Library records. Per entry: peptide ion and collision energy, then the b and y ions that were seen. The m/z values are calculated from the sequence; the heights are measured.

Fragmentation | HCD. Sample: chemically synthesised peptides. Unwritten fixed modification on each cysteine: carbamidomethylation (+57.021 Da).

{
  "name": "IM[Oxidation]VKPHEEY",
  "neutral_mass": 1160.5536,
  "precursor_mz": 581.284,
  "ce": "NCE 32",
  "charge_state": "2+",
  "mz": [1048.477, 901.441, 851.444, 802.373, 722.402, 674.278, 577.225, 524.742, 490.747, 488.290, 451.224, 440.166, 426.226, 401.690, 361.705, 360.195, 311.124, 261.127, 182.081],
  "i": [16, 50, 7, 35, 13, 100, 21, 47, 38, 2, 5, 3, 23, 1, 8, 14, 5, 64, 32],
  "label": ["y8", "y7", "b7", "y6", "b6", "y5", "y4", "y8++", "b8++", "b4", "y7++", "y3", "b7++", "y6++", "b6++", "b3", "y2", "b2", "y1"]
}

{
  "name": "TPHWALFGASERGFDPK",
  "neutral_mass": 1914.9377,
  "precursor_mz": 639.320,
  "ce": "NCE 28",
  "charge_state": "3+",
  "mz": [859.426, 853.436, 836.897, 790.896, 706.367, 697.857, 662.338, 593.283, 522.246, 503.751, 336.167, 244.166, 199.108, 147.113],
  "i": [3, 1, 33, 5, 1, 4, 1, 1, 2, 1, 5, 100, 2, 7],
  "label": ["y15++", "b7", "b15++", "y14++", "b6", "y13++", "y12++", "b5", "b4", "y9++", "b3", "y2", "b2", "y1"]
}

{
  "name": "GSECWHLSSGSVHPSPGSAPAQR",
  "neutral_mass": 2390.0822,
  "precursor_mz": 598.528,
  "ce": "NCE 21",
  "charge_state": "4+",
  "mz": [960.918, 925.400, 783.411, 761.374, 749.684, 717.858, 712.804, 706.669, 673.299, 653.326, 617.269, 591.299, 588.258, 536.900, 484.251, 471.267, 392.209, 374.215, 274.103, 271.656, 236.137, 145.061],
  "i": [30, 24, 15, 14, 100, 13, 15, 71, 8, 23, 8, 18, 8, 5, 19, 82, 8, 6, 6, 5, 87, 24],
  "label": ["b19++", "b18++", "y8", "y16++", "y21+++", "y15++", "b13++", "y20+++", "b20+++", "y19+++", "b18+++", "y18+++", "b17+++", "b15+++", "y10++", "y4", "y8++", "y3", "b3", "y5++", "y4++", "b2"]
}

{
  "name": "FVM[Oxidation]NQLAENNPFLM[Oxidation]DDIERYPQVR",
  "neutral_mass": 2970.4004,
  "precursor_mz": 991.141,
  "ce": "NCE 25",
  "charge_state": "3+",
  "mz": [1363.139, 1290.644, 1289.621, 1232.600, 1177.531, 1175.617, 1168.571, 1112.029, 1076.510, 1063.488, 1060.590, 1011.989, 954.967, 949.445, 897.946, 820.402, 818.463, 775.885, 749.365, 719.343, 645.826, 636.281, 588.312, 530.799, 508.222, 499.299, 409.735, 394.180, 247.144, 175.119],
  "i": [6, 59, 19, 12, 4, 4, 56, 100, 52, 4, 5, 37, 19, 6, 36, 12, 3, 6, 22, 11, 4, 38, 8, 4, 16, 5, 3, 50, 20, 5],
  "label": ["y22++", "y10", "y21++", "y20++", "b10", "y9", "y19++", "y18++", "y17++", "b9", "y8", "y16++", "y15++", "b8", "y14++", "b7", "y6", "y12++", "b6", "y11++", "y10++", "b5", "y9++", "y8++", "b4", "y4", "y6++", "b3", "b2", "y1"]
}

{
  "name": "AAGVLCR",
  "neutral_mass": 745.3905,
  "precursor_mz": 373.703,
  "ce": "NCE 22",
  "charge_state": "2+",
  "mz": [675.361, 604.324, 547.302, 448.234, 338.184, 335.150, 299.171, 200.103, 175.119, 143.081],
  "i": [11, 100, 6, 45, 9, 7, 5, 10, 24, 31],
  "label": ["y6", "y5", "y4", "y3", "y6++", "y2", "b4", "b3", "y1", "b2"]
}

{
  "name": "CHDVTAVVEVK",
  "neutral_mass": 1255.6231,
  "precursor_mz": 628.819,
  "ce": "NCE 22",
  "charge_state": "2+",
  "mz": [1110.525, 1011.456, 959.541, 882.414, 844.514, 783.345, 745.445, 684.277, 644.398, 613.240, 573.361, 555.766, 548.803, 512.192, 506.232, 474.292, 441.711, 413.124, 392.176, 375.224, 298.097, 246.181, 147.113],
  "i": [18, 46, 100, 18, 26, 22, 42, 8, 13, 8, 5, 4, 42, 33, 19, 16, 10, 29, 4, 14, 97, 49, 21],
  "label": ["b10", "b9", "y9", "b8", "y8", "b7", "y7", "b6", "y6", "b5", "y5", "b10++", "y10++", "b4", "b9++", "y4", "b8++", "b3", "b7++", "y3", "b2", "y2", "y1"]
}

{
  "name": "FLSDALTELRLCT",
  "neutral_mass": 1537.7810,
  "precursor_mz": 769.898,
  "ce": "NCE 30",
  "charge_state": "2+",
  "mz": [1419.730, 1391.720, 1278.636, 1259.699, 1191.604, 1146.615, 1076.577, 1005.540, 892.456, 877.430, 791.408, 748.388, 696.364, 662.365, 647.340, 573.811, 549.281, 534.256, 463.219, 393.180, 348.192, 280.096, 261.160],
  "i": [1, 5, 88, 3, 23, 8, 31, 53, 100, 1, 36, 2, 1, 42, 3, 1, 23, 15, 9, 7, 10, 13, 52],
  "label": ["b12", "y12", "y11", "b11", "y10", "b10", "y9", "y8", "y7", "b8", "y6", "b7", "y12++", "y5", "b6", "b10++", "y4", "b5", "b4", "y3", "b3", "y2", "b2"]
}

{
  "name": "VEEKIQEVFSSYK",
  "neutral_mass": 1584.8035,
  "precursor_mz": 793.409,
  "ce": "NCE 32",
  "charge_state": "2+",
  "mz": [1486.742, 1357.700, 1276.642, 1228.657, 1189.610, 1102.578, 1100.562, 987.478, 955.509, 859.420, 856.441, 743.875, 730.377, 727.398, 679.354, 631.309, 614.832, 599.340, 595.309, 551.793, 486.256, 484.240, 478.258, 428.724, 397.208, 358.161, 310.176, 229.118, 147.113],
  "i": [3, 22, 3, 20, 3, 5, 92, 100, 12, 48, 11, 19, 32, 11, 36, 49, 42, 42, 1, 1, 18, 43, 1, 2, 26, 29, 29, 65, 26],
  "label": ["y12", "y11", "b11", "y10", "b10", "b9", "y9", "y8", "b8", "y7", "b7", "y12++", "y6", "b6", "y11++", "y5", "y10++", "b5", "b10++", "b9++", "b4", "y4", "b8++", "b7++", "y3", "b3", "y2", "b2", "y1"]
}

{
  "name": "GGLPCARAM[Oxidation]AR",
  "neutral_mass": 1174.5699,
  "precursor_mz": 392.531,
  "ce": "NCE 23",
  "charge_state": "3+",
  "mz": [559.781, 531.271, 474.729, 465.718, 464.229, 426.202, 346.187, 325.187, 310.668, 228.134, 175.119, 115.050],
  "i": [1, 3, 100, 1, 1, 4, 1, 1, 1, 3, 1, 1],
  "label": ["y10++", "y9++", "y8++", "b9++", "y4", "y7++", "y6++", "b4", "y5++", "b3", "y1", "b2"]
}

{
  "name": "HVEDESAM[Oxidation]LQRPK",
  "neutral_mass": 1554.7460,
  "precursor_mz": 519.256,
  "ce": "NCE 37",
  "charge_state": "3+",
  "mz": [1190.583, 1075.556, 946.514, 915.351, 859.482, 788.445, 768.316, 709.851, 697.279, 660.317, 656.801, 641.409, 610.247, 595.795, 528.325, 481.204, 473.761, 458.179, 430.245, 400.267, 394.726, 384.662, 366.177, 349.143, 321.208, 305.627, 264.666, 244.166, 237.135, 147.113],
  "i": [2, 1, 5, 9, 7, 22, 42, 4, 40, 8, 2, 100, 44, 2, 83, 42, 4, 2, 5, 30, 12, 3, 10, 2, 7, 1, 1, 25, 71, 6],
  "label": ["y10", "y9", "y8", "b8", "y7", "y6", "b7", "y12++", "b6", "y11++", "b11++", "y5", "b5", "y10++", "y4", "b4", "y8++", "b8++", "y7++", "y3", "y6++", "b7++", "b3", "b6++", "y5++", "b5++", "y4++", "y2", "b2", "y1"]
}

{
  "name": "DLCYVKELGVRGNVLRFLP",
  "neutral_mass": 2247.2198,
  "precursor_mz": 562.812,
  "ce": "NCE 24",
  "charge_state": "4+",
  "mz": [1010.562, 908.418, 711.738, 711.726, 674.044, 674.031, 670.912, 620.700, 614.370, 533.323, 389.149, 229.118, 116.071],
  "i": [5, 4, 30, 30, 100, 100, 5, 19, 23, 6, 4, 10, 16],
  "label": ["y17++", "b7", "y18+++", "b18+++", "y17+++", "b17+++", "y12++", "y16+++", "y11++", "y14+++", "b3", "b2", "y1"]
}

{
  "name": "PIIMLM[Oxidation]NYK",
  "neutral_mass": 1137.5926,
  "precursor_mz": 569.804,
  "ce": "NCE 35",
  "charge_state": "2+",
  "mz": [1041.547, 928.463, 815.379, 715.388, 684.339, 571.254, 455.269, 424.219, 408.193, 324.228, 310.176, 211.144, 147.113],
  "i": [9, 42, 27, 4, 18, 10, 6, 13, 2, 25, 9, 100, 36],
  "label": ["y8", "y7", "y6", "b6", "y5", "y4", "b4", "y3", "y6++", "b3", "y2", "b2", "y1"]
}